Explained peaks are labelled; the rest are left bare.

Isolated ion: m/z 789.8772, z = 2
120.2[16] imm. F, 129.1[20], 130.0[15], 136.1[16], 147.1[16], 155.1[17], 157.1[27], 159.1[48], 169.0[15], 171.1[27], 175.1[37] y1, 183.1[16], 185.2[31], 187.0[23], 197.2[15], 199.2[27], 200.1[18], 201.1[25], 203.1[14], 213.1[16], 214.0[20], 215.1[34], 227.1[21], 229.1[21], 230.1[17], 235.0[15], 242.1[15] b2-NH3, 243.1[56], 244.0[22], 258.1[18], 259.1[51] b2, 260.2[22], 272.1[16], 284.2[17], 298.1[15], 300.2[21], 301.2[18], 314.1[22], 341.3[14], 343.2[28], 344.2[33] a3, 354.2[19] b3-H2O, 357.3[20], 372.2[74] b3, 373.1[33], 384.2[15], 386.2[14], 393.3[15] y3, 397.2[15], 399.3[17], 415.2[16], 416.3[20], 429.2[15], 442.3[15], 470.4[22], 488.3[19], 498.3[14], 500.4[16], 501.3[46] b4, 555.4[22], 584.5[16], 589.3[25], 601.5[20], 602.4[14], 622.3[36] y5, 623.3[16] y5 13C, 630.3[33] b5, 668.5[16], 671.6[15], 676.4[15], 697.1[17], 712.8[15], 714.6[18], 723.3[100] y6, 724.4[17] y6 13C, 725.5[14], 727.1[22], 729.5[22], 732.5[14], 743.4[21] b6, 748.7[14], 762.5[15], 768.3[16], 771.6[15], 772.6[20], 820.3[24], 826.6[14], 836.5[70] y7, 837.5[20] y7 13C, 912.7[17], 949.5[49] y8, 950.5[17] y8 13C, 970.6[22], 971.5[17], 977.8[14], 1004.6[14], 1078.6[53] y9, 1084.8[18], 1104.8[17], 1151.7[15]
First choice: (pyro)-QFLEELLTTQCDR [very strong, 99%]
Mods: cyclisation to pyroglutamate on the N-terminus
Matched intensity: 32%
Precursor neutral mass: 1577.740 Da

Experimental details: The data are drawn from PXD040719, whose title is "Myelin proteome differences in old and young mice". The analysed material came from Mus musculus. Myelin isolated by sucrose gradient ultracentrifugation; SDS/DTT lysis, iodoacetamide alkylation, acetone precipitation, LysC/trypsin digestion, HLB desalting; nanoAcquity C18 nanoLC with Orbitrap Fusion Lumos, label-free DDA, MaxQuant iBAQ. Sample details: strain: C57BL/6J; material: sciatic nerve myelin fraction (pooled nerves); extract: myelin isolated by sucrose gradient ultracentrifugation. The peptides result from digestion with trypsin. Note that the data were acquired on Orbitrap Fusion Lumos with HCD fragmentation. Low-resolution MS/MS; allow 0.5 m/z on fragment masses.